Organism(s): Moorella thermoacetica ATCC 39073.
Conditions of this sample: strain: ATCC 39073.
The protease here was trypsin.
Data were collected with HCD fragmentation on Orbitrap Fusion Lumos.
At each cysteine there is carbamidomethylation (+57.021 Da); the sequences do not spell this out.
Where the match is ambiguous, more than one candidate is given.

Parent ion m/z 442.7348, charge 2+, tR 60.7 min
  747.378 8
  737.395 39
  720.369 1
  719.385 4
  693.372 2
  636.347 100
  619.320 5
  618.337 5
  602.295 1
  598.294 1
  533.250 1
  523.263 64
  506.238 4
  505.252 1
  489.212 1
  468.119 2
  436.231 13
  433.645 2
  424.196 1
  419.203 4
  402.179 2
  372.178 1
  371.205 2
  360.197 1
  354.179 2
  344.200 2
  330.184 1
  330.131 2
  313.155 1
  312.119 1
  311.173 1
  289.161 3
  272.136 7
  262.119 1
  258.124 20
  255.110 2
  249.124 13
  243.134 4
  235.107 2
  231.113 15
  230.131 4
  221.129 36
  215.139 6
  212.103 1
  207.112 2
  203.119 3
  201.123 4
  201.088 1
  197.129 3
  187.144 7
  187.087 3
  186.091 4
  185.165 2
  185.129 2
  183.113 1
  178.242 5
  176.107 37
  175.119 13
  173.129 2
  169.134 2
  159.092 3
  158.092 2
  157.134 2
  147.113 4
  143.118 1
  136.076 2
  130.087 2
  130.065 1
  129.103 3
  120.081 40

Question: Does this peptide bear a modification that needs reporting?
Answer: No reportable modification.

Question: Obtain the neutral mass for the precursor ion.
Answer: From (m/z − 1.00728) × 2 we get 883.455 Da.

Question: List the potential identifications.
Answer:
1) FTLSFNR	0.99

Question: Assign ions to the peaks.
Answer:
636.35	y5
523.26	y4
120.08	immonium F
737.40	y6
221.13	a2
231.11	b2-H2O
249.12	b2
436.23	y3
175.12	y1
272.14	y2-NH3
187.14	int. TL-CO
215.14	int. TL
619.32	y5-NH3
618.34	y5-H2O
719.39	y6-H2O
201.12	int. LS
506.24	y4-NH3
419.20	y3-NH3
197.13	int. TL-H2O
289.16	y2
344.20	b3-H2O
207.11	int. SF-CO
158.09	y1-NH3
235.11	int. SF
173.13	int. LS-CO
720.37	y6-NH3
505.25	y4-H2O
360.20	y6-H2O^2
183.11	int. LS-H2O
262.12	int. FN

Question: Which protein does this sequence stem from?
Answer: ATP synthase gamma chain (atpG, O05432), residues 255 to 261; number of other genes with the same peptide: 1.

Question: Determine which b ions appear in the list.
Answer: b2.